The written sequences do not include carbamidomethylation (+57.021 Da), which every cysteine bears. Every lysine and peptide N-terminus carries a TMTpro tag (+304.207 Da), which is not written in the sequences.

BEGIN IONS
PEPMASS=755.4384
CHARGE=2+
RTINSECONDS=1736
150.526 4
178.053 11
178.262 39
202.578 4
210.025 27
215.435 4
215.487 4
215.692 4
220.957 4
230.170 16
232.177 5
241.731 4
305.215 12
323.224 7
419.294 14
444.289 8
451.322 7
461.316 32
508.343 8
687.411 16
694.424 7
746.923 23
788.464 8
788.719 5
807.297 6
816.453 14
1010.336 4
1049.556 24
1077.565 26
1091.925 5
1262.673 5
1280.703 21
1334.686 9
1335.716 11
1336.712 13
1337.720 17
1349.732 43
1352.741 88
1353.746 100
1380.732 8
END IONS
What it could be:
1. RPEEWGK [0.99]
PTMs: only the fixed ones
Monoisotopic mass: 1508.8597 Da
Precursor mass error: +1.7 ppm
Backbone bonds with an ion: 5 of 6
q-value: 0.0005
Protein: Vacuolar protein-sorting-associated protein 25 (Vps25, Q9CQ80)
Protein positions: 103-109
Neutral mass: 1508.862 Da
Stretches of unproven order: P2-E3
What each peak is: 451.322 [y1], 508.343 [y2], 694.424 [y3], 1049.556 [y6], 461.316 [b1], 687.411 [b3], 816.453 [b4], 788.464 [a4], 746.923 [precursor-NH3++], 305.215 [intact tag]

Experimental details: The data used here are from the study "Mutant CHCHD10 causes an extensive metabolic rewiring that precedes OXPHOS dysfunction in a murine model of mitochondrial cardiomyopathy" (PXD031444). Sampled organism(s): Mus musculus. Sample conditions: material: heart. Cleavage enzyme: trypsin. The instrument in this experiment was Orbitrap Fusion Lumos; ions were fragmented by HCD.